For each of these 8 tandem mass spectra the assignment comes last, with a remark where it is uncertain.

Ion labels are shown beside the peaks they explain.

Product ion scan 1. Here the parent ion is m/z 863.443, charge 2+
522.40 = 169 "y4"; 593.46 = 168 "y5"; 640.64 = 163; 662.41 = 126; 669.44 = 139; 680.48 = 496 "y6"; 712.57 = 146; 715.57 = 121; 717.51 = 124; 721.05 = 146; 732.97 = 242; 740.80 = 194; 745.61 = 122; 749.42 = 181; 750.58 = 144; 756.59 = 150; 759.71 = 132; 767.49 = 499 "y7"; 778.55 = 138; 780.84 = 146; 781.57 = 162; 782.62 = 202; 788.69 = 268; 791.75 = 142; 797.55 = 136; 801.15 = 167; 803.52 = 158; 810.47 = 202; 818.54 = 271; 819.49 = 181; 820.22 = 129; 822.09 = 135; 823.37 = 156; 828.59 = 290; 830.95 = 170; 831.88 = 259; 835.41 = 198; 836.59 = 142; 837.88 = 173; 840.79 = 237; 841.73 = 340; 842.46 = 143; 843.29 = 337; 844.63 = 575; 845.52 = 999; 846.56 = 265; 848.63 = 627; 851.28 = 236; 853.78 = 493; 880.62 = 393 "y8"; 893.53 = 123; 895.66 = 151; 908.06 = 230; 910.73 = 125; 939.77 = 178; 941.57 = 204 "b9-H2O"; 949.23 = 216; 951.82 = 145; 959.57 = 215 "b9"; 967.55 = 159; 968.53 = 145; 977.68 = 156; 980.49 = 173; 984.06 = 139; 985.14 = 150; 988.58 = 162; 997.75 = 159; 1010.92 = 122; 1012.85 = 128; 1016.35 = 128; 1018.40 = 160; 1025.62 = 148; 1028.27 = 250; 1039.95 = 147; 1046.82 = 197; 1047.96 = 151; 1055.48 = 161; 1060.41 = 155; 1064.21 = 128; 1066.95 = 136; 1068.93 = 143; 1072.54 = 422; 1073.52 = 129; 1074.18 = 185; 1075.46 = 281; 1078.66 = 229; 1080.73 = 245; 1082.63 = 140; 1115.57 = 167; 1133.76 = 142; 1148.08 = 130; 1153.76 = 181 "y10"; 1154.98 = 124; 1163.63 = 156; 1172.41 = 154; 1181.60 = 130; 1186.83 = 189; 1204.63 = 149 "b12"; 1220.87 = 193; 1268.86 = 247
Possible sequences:
* VASSIDSWLSSASFIR, 0.99
Modifications: none | Explained intensity: 12%

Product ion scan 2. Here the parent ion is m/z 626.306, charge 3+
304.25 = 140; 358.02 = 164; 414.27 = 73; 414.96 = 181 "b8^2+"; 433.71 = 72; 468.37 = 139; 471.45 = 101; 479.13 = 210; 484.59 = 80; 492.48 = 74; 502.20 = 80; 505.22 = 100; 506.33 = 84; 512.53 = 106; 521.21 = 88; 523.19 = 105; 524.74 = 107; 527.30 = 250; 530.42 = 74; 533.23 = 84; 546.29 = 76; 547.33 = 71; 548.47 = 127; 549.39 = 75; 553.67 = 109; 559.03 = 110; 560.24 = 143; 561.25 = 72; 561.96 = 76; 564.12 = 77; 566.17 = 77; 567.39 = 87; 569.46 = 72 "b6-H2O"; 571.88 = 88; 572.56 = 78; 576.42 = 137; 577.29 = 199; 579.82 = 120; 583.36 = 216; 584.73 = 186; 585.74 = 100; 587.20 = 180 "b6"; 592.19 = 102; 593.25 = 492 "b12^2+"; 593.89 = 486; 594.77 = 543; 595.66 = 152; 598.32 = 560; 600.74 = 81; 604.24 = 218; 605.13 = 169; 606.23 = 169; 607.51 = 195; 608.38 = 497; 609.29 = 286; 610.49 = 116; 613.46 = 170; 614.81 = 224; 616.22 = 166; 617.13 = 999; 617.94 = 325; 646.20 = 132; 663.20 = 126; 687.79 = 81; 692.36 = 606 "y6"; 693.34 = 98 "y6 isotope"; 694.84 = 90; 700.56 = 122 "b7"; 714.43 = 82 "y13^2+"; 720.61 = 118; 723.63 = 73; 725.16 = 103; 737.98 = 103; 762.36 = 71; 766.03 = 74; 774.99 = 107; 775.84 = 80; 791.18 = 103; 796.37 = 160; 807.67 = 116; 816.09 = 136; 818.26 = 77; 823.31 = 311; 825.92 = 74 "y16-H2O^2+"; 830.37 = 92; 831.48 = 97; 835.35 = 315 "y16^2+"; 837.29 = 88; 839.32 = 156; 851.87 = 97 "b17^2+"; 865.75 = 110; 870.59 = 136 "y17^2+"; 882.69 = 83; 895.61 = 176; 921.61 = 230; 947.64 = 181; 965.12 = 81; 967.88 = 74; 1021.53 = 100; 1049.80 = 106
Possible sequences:
* HAAIGHLQQGGDPSAFDR, 0.99
Modifications: none | Explained intensity: 15%

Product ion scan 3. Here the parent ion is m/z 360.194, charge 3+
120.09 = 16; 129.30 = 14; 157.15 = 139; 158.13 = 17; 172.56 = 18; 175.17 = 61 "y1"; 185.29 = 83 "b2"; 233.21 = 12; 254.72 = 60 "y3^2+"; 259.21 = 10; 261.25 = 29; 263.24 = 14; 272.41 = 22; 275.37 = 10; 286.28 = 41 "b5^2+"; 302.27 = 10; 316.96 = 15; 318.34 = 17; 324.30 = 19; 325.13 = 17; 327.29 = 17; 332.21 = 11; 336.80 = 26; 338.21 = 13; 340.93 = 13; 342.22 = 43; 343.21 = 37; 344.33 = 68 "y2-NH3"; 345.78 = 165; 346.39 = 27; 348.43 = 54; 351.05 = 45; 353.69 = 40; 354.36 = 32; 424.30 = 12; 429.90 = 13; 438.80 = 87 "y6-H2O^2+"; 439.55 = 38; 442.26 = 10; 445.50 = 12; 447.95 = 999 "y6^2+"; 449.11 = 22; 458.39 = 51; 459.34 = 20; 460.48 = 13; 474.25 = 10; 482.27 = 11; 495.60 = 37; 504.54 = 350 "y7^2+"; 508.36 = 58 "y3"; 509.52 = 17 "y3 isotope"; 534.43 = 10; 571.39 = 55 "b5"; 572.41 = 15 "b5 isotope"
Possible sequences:
* ALKEEFWR, 0.95
Modifications: none | Explained intensity: 62%

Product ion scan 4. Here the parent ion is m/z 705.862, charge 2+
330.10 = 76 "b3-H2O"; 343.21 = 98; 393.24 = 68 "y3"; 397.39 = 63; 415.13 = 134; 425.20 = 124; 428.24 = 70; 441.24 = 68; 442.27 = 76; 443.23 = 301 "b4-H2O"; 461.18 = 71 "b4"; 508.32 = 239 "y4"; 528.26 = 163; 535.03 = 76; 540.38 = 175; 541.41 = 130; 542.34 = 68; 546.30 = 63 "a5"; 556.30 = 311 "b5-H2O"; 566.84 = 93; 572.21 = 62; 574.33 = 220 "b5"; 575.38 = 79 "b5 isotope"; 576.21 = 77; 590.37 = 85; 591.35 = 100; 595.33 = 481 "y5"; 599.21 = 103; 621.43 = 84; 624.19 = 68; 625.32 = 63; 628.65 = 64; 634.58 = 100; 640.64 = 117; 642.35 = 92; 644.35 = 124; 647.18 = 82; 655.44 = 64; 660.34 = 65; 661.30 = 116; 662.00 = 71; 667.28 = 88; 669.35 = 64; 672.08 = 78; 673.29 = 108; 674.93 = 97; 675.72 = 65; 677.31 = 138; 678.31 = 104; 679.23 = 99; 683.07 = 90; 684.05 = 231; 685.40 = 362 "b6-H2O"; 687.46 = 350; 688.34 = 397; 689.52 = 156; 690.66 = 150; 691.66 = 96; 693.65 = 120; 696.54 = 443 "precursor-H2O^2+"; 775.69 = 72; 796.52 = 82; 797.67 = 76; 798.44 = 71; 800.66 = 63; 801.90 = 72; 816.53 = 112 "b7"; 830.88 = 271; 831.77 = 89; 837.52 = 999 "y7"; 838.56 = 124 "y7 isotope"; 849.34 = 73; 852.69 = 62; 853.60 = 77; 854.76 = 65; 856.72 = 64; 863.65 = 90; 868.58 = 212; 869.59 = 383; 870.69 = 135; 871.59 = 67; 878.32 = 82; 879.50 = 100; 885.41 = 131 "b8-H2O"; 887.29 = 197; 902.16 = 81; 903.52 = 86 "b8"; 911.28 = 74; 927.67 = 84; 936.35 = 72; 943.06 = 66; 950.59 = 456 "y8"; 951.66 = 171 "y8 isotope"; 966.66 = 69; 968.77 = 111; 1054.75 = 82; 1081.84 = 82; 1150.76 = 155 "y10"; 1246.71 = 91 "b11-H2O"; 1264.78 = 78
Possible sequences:
* EMSLIELSDFVK, 0.99
Modifications: none | Explained intensity: 37%

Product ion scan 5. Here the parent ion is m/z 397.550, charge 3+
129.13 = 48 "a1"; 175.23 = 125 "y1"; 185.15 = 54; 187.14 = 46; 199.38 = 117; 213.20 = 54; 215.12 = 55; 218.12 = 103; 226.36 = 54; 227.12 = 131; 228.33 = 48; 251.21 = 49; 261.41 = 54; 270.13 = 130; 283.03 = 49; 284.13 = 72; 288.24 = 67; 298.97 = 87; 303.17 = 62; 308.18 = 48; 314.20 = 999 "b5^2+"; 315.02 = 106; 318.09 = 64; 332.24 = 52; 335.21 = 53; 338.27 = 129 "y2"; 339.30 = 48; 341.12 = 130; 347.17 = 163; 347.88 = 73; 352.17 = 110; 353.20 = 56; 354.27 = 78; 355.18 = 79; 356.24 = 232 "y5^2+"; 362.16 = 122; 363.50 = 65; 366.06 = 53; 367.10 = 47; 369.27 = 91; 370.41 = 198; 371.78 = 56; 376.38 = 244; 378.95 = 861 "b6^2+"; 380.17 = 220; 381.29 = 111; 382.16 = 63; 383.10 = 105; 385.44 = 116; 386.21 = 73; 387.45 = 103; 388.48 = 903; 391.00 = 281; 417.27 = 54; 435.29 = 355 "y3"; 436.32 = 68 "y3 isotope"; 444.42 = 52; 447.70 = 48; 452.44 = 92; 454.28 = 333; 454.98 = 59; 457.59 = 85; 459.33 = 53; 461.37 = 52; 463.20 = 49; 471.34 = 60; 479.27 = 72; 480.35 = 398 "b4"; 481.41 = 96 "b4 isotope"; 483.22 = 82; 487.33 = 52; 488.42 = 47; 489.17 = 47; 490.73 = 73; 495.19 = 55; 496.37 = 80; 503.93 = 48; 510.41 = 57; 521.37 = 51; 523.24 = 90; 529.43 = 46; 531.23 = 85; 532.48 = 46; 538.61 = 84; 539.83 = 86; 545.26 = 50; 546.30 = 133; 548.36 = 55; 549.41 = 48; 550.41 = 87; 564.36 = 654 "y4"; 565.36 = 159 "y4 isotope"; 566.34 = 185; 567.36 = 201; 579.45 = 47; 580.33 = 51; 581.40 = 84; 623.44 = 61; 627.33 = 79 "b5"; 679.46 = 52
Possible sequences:
* RIPLM[Oxidation]EPYR, 0.99
Modifications: oxidation on M5 | Explained intensity: 34%

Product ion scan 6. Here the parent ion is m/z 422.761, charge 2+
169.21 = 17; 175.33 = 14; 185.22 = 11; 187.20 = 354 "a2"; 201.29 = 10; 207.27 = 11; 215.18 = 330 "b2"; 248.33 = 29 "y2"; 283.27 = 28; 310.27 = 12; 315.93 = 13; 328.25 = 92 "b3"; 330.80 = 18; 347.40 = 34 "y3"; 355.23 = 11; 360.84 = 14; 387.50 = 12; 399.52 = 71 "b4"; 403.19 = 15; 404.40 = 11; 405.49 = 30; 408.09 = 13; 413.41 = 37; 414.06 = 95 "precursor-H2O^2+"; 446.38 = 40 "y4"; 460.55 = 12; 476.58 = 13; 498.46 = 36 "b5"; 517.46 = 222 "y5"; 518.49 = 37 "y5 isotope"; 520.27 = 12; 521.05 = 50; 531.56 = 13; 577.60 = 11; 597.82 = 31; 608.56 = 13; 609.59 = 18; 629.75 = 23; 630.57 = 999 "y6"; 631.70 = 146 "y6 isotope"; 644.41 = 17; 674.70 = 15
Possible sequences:
* DVLAVVTK, 0.80

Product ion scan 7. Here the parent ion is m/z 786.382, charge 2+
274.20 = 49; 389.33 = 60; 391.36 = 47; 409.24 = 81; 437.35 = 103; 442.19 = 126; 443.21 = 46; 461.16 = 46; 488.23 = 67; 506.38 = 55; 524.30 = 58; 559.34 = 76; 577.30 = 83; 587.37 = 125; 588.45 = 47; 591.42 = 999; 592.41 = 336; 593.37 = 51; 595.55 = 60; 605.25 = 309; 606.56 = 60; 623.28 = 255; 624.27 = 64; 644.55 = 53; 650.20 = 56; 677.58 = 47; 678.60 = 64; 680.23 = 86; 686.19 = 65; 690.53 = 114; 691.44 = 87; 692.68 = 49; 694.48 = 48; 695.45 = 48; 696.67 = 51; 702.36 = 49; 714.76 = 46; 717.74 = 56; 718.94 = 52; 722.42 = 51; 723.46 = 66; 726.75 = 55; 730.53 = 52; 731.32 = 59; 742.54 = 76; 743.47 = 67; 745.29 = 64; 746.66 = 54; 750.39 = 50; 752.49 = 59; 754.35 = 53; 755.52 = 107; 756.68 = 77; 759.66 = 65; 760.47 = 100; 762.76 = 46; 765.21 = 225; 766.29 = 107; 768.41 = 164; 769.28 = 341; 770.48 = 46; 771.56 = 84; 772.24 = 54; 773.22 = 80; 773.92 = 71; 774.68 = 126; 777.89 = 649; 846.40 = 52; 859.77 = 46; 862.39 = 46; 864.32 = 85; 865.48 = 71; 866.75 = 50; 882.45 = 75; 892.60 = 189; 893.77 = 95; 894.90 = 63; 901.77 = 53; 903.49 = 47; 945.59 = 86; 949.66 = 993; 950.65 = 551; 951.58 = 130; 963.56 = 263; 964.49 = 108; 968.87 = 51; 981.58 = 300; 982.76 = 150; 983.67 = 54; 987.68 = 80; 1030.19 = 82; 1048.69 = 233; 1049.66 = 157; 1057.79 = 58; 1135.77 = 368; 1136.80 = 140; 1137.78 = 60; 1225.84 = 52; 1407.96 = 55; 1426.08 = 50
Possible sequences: unknown

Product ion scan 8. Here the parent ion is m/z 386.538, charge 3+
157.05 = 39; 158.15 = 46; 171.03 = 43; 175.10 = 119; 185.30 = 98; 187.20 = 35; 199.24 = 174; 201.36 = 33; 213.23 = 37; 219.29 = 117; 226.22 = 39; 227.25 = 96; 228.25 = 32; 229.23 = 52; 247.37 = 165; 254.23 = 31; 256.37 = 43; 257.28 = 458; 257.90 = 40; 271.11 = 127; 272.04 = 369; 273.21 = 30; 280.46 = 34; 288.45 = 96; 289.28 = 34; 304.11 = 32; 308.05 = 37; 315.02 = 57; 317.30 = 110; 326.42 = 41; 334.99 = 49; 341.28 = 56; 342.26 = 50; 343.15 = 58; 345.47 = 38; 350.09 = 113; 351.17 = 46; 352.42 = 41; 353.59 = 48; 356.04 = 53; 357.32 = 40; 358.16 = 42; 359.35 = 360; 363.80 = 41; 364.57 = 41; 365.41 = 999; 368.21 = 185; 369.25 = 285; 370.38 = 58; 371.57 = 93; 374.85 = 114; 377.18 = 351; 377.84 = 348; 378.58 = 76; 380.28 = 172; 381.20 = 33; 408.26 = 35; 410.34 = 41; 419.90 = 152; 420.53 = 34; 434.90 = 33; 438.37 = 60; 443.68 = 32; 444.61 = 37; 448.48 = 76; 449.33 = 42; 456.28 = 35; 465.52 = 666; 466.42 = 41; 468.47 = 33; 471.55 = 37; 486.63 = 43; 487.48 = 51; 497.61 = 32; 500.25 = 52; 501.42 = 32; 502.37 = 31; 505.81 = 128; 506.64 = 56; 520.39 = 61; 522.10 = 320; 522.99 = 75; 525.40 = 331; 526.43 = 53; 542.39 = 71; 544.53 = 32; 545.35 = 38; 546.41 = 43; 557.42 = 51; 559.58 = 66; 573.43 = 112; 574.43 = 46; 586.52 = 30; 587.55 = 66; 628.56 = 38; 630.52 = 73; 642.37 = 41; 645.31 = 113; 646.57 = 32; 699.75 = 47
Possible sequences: not identified

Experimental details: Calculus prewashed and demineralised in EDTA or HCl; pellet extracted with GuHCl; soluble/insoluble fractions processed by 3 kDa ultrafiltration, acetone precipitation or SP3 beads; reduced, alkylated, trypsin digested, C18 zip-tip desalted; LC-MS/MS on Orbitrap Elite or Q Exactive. Sample details: organism: Homo sapiens; material: ancient dental calculus; protein fraction: insoluble (GuHCl). The peptides come from proteins digested with trypsin. Fragments were measured at unit resolution, so match them within 0.5 m/z.